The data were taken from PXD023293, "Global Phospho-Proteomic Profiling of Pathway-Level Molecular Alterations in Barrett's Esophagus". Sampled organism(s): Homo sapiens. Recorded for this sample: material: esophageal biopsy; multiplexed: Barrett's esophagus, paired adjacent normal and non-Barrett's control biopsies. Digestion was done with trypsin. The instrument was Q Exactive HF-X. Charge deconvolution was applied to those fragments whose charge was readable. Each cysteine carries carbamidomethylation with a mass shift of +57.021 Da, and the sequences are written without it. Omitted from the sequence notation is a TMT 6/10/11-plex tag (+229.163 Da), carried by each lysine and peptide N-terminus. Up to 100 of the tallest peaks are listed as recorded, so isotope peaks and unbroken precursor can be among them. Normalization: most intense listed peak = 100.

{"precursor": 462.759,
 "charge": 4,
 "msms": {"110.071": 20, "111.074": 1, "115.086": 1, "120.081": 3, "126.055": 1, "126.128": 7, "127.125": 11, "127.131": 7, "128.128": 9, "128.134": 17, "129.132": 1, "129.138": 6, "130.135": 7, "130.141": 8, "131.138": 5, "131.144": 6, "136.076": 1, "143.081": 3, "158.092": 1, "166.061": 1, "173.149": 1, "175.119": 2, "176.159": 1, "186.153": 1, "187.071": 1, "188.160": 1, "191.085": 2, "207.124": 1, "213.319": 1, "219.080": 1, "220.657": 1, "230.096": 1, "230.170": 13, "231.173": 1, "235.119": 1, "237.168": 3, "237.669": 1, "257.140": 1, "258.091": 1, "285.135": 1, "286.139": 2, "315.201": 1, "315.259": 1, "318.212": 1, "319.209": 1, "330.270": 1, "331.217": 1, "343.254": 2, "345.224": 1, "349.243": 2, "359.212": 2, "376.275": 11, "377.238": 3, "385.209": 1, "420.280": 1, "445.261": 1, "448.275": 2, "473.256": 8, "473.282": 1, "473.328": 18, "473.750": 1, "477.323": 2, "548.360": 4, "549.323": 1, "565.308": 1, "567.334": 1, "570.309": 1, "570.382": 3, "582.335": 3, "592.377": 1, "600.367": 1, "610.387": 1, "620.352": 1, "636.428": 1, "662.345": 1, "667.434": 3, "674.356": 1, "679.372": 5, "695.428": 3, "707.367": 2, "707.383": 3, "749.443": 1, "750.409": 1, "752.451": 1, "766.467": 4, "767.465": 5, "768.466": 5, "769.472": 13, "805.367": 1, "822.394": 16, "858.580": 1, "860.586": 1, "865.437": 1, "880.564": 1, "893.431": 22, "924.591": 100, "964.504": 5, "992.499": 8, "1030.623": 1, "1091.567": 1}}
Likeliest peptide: ENPHDAVVFHPK (99%)
Molecular formula: C79[13C]8H132N20[15N]2O22; Monoisotopic mass: 1847.0096 Da; Share of listed intensity explained: 55%; Cleavages seen: 11 of 11; Source protein: Porphobilinogen deaminase (HMBS, P08397); Species: Homo sapiens; Observed mass: 1847.007 Da
Labelled peaks: 376.28 = y1 +K, 473.33 = y2 +P, 237.17 = y2^2+, 610.39 = y3 +H, 359.21 = b1 +E, 473.26 = b2 +N, 570.31 = b3 +P, 707.37 = b4 +H, 822.39 = b5 +D, 893.43 = b6 +A, 992.50 = b7 +V, 1091.57 = b8 +V, 592.38 = y3-18, 805.37 = b5-17, 331.22 = a1, 445.26 = a2, 679.37 = a4, 865.44 = a6, 964.50 = a7, 286.14 = internal DAV, 385.21 = internal DAVV, 110.07 = immonium H, 120.08 = immonium F, 230.17 = whole tag, 126.13 = reporter, 127.13 = reporter, 127.13 = reporter, 128.13 = reporter, 128.13 = reporter, 129.13 = reporter, 129.14 = reporter, 130.14 = reporter, 130.14 = reporter, 131.14 = reporter, 131.14 = reporter, 111.07 = immonium H iso1, 231.17 = whole tag iso1, 237.67 = y2^2+ iso1